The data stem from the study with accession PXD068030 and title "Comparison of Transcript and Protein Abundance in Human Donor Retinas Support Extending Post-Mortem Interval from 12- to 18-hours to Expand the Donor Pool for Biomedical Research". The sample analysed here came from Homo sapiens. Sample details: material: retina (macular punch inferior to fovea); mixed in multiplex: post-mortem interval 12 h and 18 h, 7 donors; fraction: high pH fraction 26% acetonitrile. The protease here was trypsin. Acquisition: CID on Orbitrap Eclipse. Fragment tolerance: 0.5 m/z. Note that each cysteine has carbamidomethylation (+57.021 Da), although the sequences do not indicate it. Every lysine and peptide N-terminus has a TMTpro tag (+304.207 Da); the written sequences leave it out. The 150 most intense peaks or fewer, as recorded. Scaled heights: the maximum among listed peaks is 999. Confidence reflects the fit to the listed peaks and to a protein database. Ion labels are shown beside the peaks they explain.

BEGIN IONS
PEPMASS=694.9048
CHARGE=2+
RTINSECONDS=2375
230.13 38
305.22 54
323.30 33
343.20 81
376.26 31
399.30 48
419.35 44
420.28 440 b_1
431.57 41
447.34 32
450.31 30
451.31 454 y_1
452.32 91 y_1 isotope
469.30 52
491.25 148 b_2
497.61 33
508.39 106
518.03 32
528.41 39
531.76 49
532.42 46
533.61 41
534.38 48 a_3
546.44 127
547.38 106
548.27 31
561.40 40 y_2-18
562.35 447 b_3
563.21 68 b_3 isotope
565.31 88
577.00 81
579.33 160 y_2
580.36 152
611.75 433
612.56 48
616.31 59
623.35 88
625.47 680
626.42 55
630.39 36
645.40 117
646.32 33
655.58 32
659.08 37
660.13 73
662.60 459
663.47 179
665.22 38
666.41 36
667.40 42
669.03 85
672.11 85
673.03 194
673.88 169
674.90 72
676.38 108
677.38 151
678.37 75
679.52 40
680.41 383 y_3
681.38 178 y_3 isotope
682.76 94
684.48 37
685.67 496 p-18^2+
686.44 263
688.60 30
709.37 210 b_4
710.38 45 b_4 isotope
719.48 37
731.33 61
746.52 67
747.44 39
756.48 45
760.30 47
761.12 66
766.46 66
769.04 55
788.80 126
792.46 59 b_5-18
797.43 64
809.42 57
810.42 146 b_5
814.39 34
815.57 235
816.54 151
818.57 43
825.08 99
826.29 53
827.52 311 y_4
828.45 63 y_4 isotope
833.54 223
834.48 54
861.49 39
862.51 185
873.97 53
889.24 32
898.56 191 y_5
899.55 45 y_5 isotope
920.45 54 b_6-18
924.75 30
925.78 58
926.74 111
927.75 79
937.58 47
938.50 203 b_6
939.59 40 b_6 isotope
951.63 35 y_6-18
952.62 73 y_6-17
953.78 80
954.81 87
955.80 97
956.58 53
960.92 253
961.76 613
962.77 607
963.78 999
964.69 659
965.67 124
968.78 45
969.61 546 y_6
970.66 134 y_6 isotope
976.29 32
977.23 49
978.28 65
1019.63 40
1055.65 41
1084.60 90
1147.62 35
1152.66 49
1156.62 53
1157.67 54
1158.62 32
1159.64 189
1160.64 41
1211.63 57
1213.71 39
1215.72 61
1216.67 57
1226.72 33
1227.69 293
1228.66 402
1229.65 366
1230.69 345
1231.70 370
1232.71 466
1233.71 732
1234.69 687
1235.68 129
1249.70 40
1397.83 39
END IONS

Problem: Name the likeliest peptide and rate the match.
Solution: DAAFTQK (confident, 99%)